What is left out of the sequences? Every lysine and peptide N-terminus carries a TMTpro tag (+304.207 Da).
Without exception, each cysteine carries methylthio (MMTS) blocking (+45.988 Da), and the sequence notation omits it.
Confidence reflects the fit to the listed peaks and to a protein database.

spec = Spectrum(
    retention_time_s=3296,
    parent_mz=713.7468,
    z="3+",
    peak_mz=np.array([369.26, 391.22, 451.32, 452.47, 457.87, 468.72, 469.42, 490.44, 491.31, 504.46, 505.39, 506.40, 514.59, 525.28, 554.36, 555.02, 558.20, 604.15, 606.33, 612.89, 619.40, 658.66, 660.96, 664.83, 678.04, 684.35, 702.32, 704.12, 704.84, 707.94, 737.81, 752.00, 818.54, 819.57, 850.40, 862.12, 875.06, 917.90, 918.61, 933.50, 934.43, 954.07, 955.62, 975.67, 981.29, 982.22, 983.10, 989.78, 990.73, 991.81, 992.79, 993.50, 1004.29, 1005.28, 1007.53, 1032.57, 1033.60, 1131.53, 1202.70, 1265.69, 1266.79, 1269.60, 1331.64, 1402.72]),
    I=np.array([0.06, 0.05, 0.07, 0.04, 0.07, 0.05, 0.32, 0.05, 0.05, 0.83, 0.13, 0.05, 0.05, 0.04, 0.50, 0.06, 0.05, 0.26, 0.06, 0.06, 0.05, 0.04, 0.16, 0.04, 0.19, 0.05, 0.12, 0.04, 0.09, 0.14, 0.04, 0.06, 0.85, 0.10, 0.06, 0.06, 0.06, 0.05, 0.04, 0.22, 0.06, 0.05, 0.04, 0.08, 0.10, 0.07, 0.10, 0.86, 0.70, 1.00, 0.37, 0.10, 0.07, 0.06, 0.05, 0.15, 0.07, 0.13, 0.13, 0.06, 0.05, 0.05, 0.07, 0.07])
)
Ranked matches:
1. KAEAVVNTVDISER 99%
Molecular formula: C80[13C]14H161N21[15N]4O30 | Monoisotopic mass: 2138.2192 Da | Intensity explained: 47% | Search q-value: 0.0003 | Protein match: pre-rRNA 2'-O-ribose RNA methyltransferase FTSJ3 (FTSJ3, Q8IY81) | Protein's organism: Homo sapiens
Assignments:
mz,ion
369.26,b1++
391.22,y3
469.42,b3++
504.46,y4
505.39,y4 M+1
554.36,b5++
604.15,b6++
619.40,y5
660.96,b7++
702.32,y13++ or b8-H2O++
707.94,parent-H2O+++
818.54,b10++
875.06,b11++
918.61,b12++
933.50,y8
934.43,y8 M+1
983.10,b13++
1032.57,y9
1033.60,y9 M+1
1131.53,y10
1202.70,y11
1331.64,y12
1402.72,y13

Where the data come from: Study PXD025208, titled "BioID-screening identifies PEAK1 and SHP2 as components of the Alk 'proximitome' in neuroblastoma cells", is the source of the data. The sample was taken from Homo sapiens. The study used BioID proximity labelling to identify proteins near the receptor tyrosine kinase ALK in neuroblastoma cells. Cells expressing inducible ALK-BirA* fusions were stimulated with ALKAL ligands with or without the ALK inhibitor lorlatinib. Biotinylated proteins were pulled down and quantified by TMT multiplexing. Enzyme: trypsin. Mass spectrometer Orbitrap Fusion Lumos, fragmentation CID. The fragment scans are low resolution (about ±0.5 m/z).